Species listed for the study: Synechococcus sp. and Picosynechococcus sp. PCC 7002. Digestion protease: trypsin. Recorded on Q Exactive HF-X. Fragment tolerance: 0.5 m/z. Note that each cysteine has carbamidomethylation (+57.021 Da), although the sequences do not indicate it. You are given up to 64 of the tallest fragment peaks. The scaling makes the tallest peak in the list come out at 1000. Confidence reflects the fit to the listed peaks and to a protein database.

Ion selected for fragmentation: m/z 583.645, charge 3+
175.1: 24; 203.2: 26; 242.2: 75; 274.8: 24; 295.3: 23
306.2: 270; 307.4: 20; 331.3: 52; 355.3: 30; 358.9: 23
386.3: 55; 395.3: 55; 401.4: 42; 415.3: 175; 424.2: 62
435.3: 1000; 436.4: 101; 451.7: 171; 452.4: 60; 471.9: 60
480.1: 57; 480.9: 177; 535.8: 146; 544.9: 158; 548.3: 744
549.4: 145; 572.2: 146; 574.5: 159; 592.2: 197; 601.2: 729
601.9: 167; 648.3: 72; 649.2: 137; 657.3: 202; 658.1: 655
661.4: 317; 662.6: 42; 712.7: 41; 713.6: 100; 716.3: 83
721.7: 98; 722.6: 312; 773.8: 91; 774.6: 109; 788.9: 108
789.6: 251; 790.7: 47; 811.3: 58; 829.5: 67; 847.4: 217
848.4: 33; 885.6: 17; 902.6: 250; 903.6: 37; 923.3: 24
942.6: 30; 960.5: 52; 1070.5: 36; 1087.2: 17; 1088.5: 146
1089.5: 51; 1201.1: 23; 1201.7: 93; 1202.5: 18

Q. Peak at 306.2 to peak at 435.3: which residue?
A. Measured gap 129.1 versus residue mass 129.0: a match to glutamate (E).

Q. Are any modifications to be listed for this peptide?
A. None to report.

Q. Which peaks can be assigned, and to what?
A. y2 at 306.2, y3 at 435.3, y4 at 548.3, y4²⁺ at 274.8, y5 at 661.4, y5²⁺ at 331.3, y6 at 789.6, y6²⁺ at 395.3, y7 at 902.6, y14²⁺ at 773.8, b2 at 203.2, b9 at 847.4, b10 at 960.5, b10²⁺ at 480.9, b11²⁺ at 544.9, b12 at 1201.7, b12²⁺ at 601.2, b13²⁺ at 658.1, b14²⁺ at 722.6, b3-H2O at 242.2, b8-H2O at 716.3, b8-H2O²⁺ at 358.9, b9-H2O at 829.5, b9-H2O²⁺ at 415.3, b10-H2O at 942.6, b10-H2O²⁺ at 471.9, b11-H2O²⁺ at 535.8, b13-H2O²⁺ at 649.2, b14-H2O²⁺ at 713.6, y3 isotope at 436.4, y4 isotope at 549.4, y5 isotope at 662.6, y6 isotope at 790.7, b9 isotope at 848.4, y7 isotope at 903.6, b12 isotope at 1202.5

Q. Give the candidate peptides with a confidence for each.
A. TTGSTGQTILQLLEMR
Probability: 99%
Competing matches: n/a